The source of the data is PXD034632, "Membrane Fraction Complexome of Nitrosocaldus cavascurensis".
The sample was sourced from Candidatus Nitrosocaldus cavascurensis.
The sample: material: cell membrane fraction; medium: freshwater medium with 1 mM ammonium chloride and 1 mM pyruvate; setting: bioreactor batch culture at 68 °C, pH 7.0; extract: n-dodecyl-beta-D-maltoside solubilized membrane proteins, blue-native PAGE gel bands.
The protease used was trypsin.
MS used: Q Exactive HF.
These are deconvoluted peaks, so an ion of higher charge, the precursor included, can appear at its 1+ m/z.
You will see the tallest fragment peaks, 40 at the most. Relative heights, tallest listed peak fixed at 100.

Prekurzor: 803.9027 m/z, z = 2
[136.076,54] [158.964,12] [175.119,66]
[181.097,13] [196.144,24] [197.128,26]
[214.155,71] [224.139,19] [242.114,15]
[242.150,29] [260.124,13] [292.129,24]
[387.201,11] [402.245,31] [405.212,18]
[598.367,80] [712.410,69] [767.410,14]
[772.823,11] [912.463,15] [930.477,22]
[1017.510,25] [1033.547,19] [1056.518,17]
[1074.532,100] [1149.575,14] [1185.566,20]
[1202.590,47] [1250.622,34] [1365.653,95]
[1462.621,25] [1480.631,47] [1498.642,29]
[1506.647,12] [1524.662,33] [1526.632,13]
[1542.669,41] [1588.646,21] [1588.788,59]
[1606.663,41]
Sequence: QIYQGSW[Dioxidation]NPVGGLR (0.90)
Modifications: dioxidation on W7 | Calculated monoisotopic mass: 1605.7900 Da | Matched intensity: 62% | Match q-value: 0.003 | Taxon: Candidatus Nitrosocaldus | Precursor neutral mass: 1605.791 Da
Assignments: 175.119: y1 +R; 402.245: y4 +GGL; 598.367: y6 +PV; 712.410: y7 +N; 930.477: y8 +W[Dioxidation]; 1017.510: y9 +S; 1074.532: y10 +G; 1202.590: y11 +Q; 1365.653: y12 +Y; 242.150: b2 +QI; 405.212: b3 +Y; 1056.518: y10-H2O; 1185.566: y11-NH3; 224.139: b2-H2O; 387.201: b3-H2O; 214.155: a2; 197.128: int(PV); 292.129: int(YQ); 136.076: Y immonium